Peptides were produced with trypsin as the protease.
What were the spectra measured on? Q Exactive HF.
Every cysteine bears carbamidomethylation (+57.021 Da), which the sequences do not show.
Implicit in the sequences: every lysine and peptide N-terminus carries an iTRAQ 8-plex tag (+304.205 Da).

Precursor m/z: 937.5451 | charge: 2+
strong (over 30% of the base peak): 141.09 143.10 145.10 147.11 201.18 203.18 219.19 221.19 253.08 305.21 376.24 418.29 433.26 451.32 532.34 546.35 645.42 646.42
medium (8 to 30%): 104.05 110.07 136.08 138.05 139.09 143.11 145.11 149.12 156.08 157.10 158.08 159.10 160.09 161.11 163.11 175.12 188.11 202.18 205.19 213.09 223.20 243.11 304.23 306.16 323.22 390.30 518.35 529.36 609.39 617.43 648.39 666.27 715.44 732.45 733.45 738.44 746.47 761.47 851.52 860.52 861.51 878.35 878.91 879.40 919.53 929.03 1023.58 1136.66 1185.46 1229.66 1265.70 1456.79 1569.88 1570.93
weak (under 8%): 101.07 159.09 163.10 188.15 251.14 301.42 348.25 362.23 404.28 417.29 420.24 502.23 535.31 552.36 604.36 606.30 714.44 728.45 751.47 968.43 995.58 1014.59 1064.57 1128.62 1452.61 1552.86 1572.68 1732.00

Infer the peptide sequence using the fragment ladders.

In neutral form, the 2+ precursor at m/z 937.5451 has a mass of 1873.076 Da.

Here is the y series, read from the C-terminus and starting from water plus a proton (19.018):
y1 451.32: +432.30 = K(+304.21)
y2 552.36: +101.04 = T
y3 609.39: +57.03 = G
y4 738.44: +129.05 = E
y5 851.52: +113.08 = L/I
y6 1014.59: +163.07 = Y
y7 1128.62: +114.03 = N
y8 1229.66: +101.04 = T
y10 1456.79: +227.13 = a gap that may be A + R, or L/I + N, or Q + V (this step gives no order)
Interval from the last y ion to the full peptide (MH+): 417.29 = L/I with the terminal +304.21

The b ladder begins at 1.007 (a proton) and is read from the N-terminus:
b1 418.29: +417.28 = L/I with the terminal +304.21
b2 532.34: +114.05 = N
b3 645.42: +113.08 = L/I
b4 746.47: +101.05 = T
b5 860.52: +114.05 = N
b6 1023.58: +163.06 = Y
b7 1136.66: +113.08 = L/I
b8 1265.70: +129.04 = E
Going from the last b ion to the whole peptide (MH+ minus water): 590.37 = an open gap

The spectrum matches INITNYIEGTK, whose calculated mass is 1873.077 Da. The mass differences alone cannot distinguish L from I.

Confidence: firm
Matched peaks: 136.08 [Y immonium], 390.30 [a1], 418.29 [b1], 451.32 [y1], 532.34 [b2], 552.36 [y2], 609.39 [y3], 617.43 [a3], 645.42 [b3], 728.45 [b4-18], 738.44 [y4], 746.47 [b4], 851.52 [y5], 860.52 [b5], 929.03 [parent-17^2+], 995.58 [a6], 1014.59 [y6], 1023.58 [b6], 1128.62 [y7], 1136.66 [b7], 1229.66 [y8], 1265.70 [b8], 1456.79 [y10]